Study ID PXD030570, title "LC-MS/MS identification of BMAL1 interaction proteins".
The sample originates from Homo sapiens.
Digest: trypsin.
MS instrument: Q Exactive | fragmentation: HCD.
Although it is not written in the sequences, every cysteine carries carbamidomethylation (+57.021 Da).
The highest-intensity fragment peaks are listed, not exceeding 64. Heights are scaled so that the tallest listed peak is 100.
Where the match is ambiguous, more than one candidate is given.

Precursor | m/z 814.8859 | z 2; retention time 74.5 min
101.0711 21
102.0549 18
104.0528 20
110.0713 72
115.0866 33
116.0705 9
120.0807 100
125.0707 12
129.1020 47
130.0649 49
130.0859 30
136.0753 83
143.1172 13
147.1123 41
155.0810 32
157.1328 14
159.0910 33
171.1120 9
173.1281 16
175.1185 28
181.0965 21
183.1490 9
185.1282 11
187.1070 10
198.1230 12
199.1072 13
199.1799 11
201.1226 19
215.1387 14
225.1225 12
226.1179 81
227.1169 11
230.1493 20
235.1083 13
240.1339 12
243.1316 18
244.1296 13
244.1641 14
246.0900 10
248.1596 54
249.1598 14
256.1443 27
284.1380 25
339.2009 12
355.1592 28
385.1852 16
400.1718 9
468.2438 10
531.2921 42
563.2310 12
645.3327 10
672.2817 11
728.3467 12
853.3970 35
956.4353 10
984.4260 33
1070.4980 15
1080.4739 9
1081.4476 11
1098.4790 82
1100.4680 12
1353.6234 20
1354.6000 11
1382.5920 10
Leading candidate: unknown
Measured neutral mass: 1627.757 Da